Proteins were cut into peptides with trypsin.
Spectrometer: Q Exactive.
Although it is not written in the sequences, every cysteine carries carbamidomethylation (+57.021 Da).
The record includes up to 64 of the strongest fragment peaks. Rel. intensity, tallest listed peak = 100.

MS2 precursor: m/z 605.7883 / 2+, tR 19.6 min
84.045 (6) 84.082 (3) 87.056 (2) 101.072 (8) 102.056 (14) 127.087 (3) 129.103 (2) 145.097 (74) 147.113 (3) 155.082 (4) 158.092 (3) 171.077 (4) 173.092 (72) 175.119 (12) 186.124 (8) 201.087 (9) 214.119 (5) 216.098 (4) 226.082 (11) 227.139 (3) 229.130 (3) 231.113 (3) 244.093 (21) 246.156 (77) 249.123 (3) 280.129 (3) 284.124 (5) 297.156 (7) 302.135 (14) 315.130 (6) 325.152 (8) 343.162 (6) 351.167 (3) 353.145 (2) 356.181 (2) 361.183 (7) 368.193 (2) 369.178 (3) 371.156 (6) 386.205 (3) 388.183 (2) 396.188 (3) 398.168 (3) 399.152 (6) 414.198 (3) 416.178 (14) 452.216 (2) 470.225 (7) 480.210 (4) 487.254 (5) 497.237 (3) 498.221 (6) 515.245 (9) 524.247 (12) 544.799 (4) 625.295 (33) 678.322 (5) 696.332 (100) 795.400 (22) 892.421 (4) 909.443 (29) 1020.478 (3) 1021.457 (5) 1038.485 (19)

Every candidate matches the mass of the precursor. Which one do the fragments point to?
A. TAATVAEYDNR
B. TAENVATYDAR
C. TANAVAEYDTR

Option B: TAENVATYDAR. The counts of b and y ions that match are 3 for A, 13 for B and 3 for C.

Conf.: 99%
Explained peaks: 175.12 (y1) | 246.16 (y2) | 361.18 (y3) | 524.25 (y4) | 625.30 (y5) | 696.33 (y6) | 795.40 (y7) | 909.44 (y8) | 1038.49 (y9) | 173.09 (b2) | 302.14 (b3) | 416.18 (b4) | 515.25 (b5) | 158.09 (y1-NH3) | 229.13 (y2-NH3) | 678.32 (y6-H2O) | 892.42 (y8-NH3) | 1020.48 (y9-H2O) | 1021.46 (y9-NH3) | 155.08 (b2-H2O) | 284.12 (b3-H2O) | 398.17 (b4-H2O) | 399.15 (b4-NH3) | 497.24 (b5-H2O) | 498.22 (b5-NH3) | 145.10 (a2) | 388.18 (a4) | 487.25 (a5) | 186.12 (internal NV-CO) | 201.09 (internal AE) | 214.12 (internal NV) | 216.10 (internal EN-CO) | 226.08 (internal EN-H2O) | 244.09 (internal EN) | 315.13 (internal AEN) | 325.15 (internal ENV-H2O) | 343.16 (internal ENV) | 386.21 (internal NVAT) | 414.20 (internal AENV) | 84.05 (imm. E-H2O) | 87.06 (imm. N) | 102.06 (imm. E)